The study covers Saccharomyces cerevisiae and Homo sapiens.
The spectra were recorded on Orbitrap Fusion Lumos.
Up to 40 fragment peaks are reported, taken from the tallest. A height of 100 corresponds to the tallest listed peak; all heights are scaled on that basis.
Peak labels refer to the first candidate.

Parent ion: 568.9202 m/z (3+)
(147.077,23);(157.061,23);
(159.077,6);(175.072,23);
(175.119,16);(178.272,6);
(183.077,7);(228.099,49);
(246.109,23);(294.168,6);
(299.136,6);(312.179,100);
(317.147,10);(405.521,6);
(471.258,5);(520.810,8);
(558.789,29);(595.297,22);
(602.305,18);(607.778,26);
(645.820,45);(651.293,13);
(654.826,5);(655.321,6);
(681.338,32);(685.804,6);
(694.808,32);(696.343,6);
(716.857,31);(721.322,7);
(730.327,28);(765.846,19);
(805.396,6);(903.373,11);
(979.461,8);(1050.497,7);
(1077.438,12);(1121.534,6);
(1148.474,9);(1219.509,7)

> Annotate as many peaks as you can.
175.119: y1 +R, 312.179: y2 +H, 595.297: y5 +PAD, 607.778: y11^2+, 651.293: y12^2+ +S, 694.808: y13^2+ +S, 175.072: b2 +SS, 246.109: b3 +A, 317.147: b4 +A, 294.168: y2-H2O, 558.789: y11-H3PO4^2+, 602.305: y12-H3PO4^2+, 645.820: y13-H3PO4^2+, 685.804: y13-H2O^2+, 681.338: y14-H3PO4^2+, 721.322: y14-H2O^2+, 157.061: b2-H2O, 228.099: b3-H2O, 299.136: b4-H2O, 147.077: a2, 159.077: int. SA

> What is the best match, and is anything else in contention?
SSAASSPAAGRS(+79.97)PADHR
Probability correct: 0.98

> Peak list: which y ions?
y1, y2, y5, y11, y12 and y13.

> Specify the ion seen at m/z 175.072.
The ion b2 gives the peak at m/z 175.072; it corresponds to the first 2 residues (SS), charge 1+.